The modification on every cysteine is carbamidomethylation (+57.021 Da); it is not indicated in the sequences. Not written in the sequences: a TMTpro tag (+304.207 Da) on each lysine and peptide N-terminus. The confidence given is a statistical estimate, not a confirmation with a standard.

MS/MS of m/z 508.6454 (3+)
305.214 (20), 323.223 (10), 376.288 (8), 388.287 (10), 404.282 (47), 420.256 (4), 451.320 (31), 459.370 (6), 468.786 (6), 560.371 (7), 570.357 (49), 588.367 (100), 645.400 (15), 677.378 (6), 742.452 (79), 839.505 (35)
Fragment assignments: b(3) 588.367, y(4) 742.452, b(3)-H2O 570.357, b(1) 404.282, y(5) 839.505, y(1) 451.320, intact tag 305.214, y(3) 645.400, a(1) 376.288, a(3) 560.371, y(6) 2+ 468.786, y(5) 2+ 420.256
Candidate sequences:
1. VPSPPPGHK, probability 0.99
Elemental formula: C58[13C]14H116N14[15N]4O17 | Explained intensity: 93% | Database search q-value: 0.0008 | Protein's organism: Homo sapiens | Residues the ladder does not order: P2-S3, G7-H8

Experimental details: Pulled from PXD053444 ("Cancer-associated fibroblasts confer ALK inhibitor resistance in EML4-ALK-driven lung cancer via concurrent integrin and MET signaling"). The biological source of the sample is Homo sapiens. Digested with trypsin. Data acquired on Q Exactive.